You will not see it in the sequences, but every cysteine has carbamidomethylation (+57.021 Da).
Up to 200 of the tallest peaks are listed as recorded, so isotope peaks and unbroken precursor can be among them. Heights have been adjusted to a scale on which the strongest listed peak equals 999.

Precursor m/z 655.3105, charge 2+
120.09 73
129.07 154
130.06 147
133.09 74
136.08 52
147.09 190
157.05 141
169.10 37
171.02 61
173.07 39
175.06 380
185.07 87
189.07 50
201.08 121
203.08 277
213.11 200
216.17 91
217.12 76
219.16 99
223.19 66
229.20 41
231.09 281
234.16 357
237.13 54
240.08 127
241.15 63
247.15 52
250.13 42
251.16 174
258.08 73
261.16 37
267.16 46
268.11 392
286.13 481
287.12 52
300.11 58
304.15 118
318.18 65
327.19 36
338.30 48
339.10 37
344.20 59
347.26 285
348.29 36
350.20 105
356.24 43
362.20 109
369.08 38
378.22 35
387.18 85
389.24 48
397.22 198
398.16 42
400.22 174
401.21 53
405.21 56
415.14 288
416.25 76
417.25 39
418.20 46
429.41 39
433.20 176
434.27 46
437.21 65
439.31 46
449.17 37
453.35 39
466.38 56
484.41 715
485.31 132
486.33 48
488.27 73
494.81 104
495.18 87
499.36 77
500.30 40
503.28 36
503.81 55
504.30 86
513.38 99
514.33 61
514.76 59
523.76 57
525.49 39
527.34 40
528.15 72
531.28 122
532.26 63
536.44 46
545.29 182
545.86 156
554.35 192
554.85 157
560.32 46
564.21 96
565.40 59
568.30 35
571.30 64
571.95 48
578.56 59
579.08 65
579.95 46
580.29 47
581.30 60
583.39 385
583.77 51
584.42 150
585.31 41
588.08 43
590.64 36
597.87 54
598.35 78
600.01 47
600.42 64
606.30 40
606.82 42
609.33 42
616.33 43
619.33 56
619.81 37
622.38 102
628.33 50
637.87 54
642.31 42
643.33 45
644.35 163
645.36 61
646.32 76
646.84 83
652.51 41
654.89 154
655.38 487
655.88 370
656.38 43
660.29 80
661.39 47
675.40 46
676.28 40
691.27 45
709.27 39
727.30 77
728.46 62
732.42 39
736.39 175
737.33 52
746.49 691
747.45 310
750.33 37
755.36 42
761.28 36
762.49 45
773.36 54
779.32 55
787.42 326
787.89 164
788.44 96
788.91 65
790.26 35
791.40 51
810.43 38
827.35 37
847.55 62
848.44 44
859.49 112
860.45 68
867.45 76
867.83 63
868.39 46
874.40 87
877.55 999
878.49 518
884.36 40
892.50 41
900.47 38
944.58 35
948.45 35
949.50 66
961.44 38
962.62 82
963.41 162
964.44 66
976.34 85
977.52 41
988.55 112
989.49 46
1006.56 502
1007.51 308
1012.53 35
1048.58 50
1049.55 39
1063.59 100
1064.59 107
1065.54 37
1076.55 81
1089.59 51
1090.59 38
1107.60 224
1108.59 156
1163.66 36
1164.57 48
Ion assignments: {"877.55": "y7", "484.41": "y4", "746.49": "y6", "878.49": "y7 13C", "1006.56": "y8", "286.13": "b3-H2O", "583.39": "y5", "175.06": "a2", "234.16": "y2", "747.45": "y6 13C", "1007.51": "y8 13C", "415.14": "b4-H2O", "347.26": "y3", "203.08": "b2", "1107.60": "y9", "554.35": "y9 2+", "147.09": "y1", "433.20": "b4", "963.41": "b8", "1108.59": "y9 13C", "129.07": "y1-H2O", "485.31": "y4 13C", "304.15": "b3", "859.49": "y7-H2O", "988.55": "y8-H2O", "564.21": "b5", "216.17": "y2-H2O", "185.07": "b2-H2O", "1076.55": "b9", "727.30": "b6", "416.25": "b4-H2O 13C", "964.44": "b8 13C", "405.21": "a4", "136.08": "imm. Y", "1089.59": "y9-H2O", "434.27": "b4 13C", "709.27": "b6-H2O"}
Likeliest peptide: DSTEMYVHLSK - 99%
Mods: none | Elemental formula: C56H88N14O20S | Mass error: +3.4 ppm | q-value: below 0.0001 | Source protein: FeS assembly protein SufB (Nmar_0495, A9A1A5) | Residues: 17-27 | Protein's organism: Nitrosopumilus maritimus

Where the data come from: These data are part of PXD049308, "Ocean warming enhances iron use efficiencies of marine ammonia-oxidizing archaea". The sample was taken from Nitrosopumilus maritimus SCM1. Sample conditions: strain: SCM1; material: whole cells; medium: trace metal clean medium with 1 mM ammonia. Proteins were subjected to digestion with trypsin. Acquisition was done on Orbitrap Fusion. Low-resolution MS/MS; allow 0.5 m/z on fragment masses.